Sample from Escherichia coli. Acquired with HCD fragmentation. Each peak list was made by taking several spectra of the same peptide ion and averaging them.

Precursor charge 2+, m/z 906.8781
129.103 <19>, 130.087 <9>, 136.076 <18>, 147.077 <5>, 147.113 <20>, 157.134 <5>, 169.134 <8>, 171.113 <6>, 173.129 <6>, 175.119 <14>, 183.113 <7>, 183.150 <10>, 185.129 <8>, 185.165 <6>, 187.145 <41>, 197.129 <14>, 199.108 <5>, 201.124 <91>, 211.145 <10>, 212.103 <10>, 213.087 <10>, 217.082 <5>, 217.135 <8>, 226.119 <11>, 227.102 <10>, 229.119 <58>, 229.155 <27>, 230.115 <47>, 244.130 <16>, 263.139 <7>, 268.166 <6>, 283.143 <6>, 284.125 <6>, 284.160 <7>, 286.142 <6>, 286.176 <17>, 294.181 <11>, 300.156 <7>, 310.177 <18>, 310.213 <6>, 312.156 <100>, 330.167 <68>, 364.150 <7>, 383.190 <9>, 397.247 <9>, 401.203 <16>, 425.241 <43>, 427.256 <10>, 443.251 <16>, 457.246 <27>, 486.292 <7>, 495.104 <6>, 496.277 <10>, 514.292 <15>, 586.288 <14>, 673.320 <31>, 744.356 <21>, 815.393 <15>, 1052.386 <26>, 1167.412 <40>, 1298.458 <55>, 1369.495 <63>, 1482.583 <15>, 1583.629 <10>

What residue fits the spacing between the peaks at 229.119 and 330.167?
Measured gap 101.048 versus residue mass 101.048: a match to threonine (T).

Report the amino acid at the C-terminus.
Residue: lysine (K).

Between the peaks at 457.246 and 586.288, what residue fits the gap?
Here the gap is 129.042, a match for glutamate (E) with its residue mass of 129.043.

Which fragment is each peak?
147.11  y1 +K
310.18  y2 +Y
457.25  y3 +F
586.29  y4 +E
673.32  y5 +S
744.36  y6 +A
815.39  y7 +A
229.12  b2 +DI
330.17  b3 +T
443.25  b4 +L
514.29  b5 +A
129.10  y1-H2O
130.09  y1-NH3
312.16  b3-H2O
425.24  b4-H2O
496.28  b5-H2O
201.12  a2
486.29  a5
157.13  internal-LA-CO
185.13  internal-LA
212.10  internal-AAS-H2O
217.08  internal-SE
230.12  internal-AAS
268.17  internal-TLA-H2O
286.18  internal-TLA
364.15  internal-SEF
136.08  immonium Y

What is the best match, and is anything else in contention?
DITLAM(+15.99)DC(+119.00)AASEFYK
Match confidence: firm, 99%
Next best: nothing close

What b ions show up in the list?
b2, b3, b4 and b5.

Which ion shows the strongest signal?
m/z 312.156 represents b3-H2O, namely the first 3 residues (DIT), charge 1+ after loss of water.

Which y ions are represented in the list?
y1, y2, y3, y4, y5, y6 and y7.